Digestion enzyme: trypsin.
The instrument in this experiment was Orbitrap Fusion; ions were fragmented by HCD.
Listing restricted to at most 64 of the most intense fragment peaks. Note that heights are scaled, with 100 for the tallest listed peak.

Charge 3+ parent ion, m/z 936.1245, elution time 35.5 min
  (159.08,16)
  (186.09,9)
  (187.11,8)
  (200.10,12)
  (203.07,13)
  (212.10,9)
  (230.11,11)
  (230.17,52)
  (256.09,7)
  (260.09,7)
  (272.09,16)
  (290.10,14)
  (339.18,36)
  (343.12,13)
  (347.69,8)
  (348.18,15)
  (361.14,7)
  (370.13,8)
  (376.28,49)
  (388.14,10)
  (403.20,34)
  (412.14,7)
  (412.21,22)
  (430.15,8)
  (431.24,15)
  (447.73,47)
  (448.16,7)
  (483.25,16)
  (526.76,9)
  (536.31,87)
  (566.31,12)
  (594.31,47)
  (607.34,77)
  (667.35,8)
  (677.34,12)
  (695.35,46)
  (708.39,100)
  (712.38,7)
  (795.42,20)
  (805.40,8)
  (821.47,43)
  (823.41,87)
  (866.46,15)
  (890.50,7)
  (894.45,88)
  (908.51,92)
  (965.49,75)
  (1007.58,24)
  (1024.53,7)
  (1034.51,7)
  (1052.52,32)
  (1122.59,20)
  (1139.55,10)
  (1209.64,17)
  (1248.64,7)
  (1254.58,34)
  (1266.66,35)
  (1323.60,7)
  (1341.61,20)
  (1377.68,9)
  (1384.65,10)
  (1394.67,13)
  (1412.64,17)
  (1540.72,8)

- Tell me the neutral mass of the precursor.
  The value is 2805.352 Da, the product of (m/z − 1.00728) and 3.

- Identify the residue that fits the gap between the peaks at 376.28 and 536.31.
  The gap is 160.03, which matches cysteine (C) with carbamidomethylation, residue mass 160.03.

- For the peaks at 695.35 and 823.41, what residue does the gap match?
  Peak-to-peak difference 128.06; matches glutamine (Q), residue mass 128.06.

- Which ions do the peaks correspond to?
  376.28	y1 +K(+229.16)
536.31	y2 +C(+57.02)
607.34	y3 +A
708.39	y4 +T
821.47	y5 +L
908.51	y6 +S
1007.58	y7 +V
1122.59	y8 +D
1209.64	y9 +S
1266.66	y10 +G
431.24	b3 +(+229.16)-GGS
594.31	b4 +Y
695.35	b5 +T
823.41	b6 +Q
894.45	b7 +A
965.49	b8 +A
1052.52	b9 +S
1139.55	b10 +S
1254.58	b11 +D
1341.61	b12 +S
1412.64	b13 +A
1540.72	b14 +Q
890.50	y6-H2O
1248.64	y10-H2O
1377.68	y11-NH3
677.34	b5-H2O
805.40	b6-H2O
1034.51	b9-H2O
1323.60	b12-H2O
566.31	a4
795.42	a6
866.46	a7
1024.53	a9
1384.65	a13
159.08	internal-AS
186.09	internal-QG
187.11	internal-VS
200.10	internal-QA
203.07	internal-SD
212.10	internal-TQ-H2O
230.11	internal-TQ
260.09	internal-GSD
272.09	internal-SSD-H2O
290.10	internal-SSD
361.14	internal-ASSD
388.14	internal-QGSD
230.17	cleaved tag

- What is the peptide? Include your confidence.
  (+229.16)-GGSYTQAASSDSAQGSDVSLTAC(+57.02)K(+229.16)
How sure: confident, 99%
Alternative assignments: none close

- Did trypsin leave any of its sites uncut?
  It has none.

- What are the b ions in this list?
  b3, b4, b5, b6, b7, b8, b9, b10, b11, b12, b13 and b14.